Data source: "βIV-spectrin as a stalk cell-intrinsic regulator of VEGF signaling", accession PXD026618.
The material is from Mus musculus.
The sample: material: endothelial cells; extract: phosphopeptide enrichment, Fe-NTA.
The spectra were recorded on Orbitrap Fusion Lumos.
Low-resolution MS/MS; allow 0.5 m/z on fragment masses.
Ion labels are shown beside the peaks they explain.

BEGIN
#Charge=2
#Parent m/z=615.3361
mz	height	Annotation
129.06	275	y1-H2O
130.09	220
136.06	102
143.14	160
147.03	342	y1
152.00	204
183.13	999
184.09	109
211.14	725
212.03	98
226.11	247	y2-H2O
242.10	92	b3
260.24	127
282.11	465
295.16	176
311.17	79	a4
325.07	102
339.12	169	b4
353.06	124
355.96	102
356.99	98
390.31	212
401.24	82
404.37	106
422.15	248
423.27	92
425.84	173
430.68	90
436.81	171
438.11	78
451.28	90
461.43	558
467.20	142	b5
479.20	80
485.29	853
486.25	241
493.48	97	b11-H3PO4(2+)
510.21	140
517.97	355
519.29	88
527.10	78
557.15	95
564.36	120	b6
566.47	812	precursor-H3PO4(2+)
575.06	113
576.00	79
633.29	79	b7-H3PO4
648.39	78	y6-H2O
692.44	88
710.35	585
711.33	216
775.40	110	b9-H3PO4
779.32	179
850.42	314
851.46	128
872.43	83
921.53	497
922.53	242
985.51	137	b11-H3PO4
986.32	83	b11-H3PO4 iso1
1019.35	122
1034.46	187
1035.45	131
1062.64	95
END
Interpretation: LAGPKPS(+79.97)AALPK - 0.95
Mods: phosphorylation on S7 | Formula: C53H93N14O17P | Calculated monoisotopic mass: 1228.6581 Da | Mass error: -0.3 ppm | Bond coverage: 5 of 11